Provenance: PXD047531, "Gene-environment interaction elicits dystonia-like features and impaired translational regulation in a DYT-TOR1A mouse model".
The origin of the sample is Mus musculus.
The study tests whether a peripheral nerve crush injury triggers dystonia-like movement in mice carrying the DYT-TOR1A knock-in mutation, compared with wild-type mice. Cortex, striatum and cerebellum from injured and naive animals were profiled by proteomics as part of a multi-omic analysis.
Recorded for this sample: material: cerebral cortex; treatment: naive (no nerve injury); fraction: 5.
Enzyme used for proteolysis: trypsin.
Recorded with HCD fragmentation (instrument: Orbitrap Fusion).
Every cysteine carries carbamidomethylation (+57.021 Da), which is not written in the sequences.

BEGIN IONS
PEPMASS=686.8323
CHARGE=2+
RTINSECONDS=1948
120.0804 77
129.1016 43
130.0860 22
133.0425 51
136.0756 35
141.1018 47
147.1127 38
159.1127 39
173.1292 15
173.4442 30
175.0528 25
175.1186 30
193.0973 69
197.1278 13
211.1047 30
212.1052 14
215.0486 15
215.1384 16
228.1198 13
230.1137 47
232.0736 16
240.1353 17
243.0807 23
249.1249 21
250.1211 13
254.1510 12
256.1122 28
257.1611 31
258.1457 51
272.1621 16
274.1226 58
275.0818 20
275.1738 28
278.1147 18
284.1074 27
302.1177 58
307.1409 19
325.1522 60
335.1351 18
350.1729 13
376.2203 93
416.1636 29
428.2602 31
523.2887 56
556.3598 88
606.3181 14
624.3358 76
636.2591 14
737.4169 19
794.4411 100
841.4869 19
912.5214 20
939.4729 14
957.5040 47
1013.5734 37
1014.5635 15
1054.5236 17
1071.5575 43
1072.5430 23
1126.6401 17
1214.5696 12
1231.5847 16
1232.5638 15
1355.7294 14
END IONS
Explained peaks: 147.1127 y(1)+; 275.1738 y(2)+; 376.2203 y(3)+; 523.2887 y(4)+; 624.3358 y(5)+; 737.4169 y(6)+; 794.4411 y(7)+; 957.5040 y(8)+; 1071.5575 y(9)+; 1231.5847 y(10)+; 302.1177 b(2)+; 416.1636 b(3)+; 129.1016 y(1)-H2O+; 130.0860 y(1)-NH3+; 257.1611 y(2)-H2O+; 258.1457 y(2)-NH3+; 606.3181 y(5)-H2O+; 1054.5236 y(9)-NH3+; 1214.5696 y(10)-NH3+; 284.1074 b(2)-H2O+; 274.1226 a(2)+; 197.1278 int(LT-H2O); 212.1052 int(TQ-H2O); 215.1384 int(LT); 230.1137 int(TQ); 249.1249 int(TF); 250.1211 int(NY-CO); 254.1510 int(GLT-H2O); 272.1621 int(GLT); 275.0818 int(CN); 278.1147 int(NY); 335.1351 int(NYG); 350.1729 int(TFT); 120.0804 immonium F; 133.0425 immonium C(cam); 136.0756 immonium Y
Sequence: (ac)-VCNYGLTFTQK (prob. 85%)
Modifications: acetylation on the N-terminus; Theoretical neutral mass: 1371.6493 Da; Cleavages seen: 10 of 10; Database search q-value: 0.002; Stretches of unproven order: none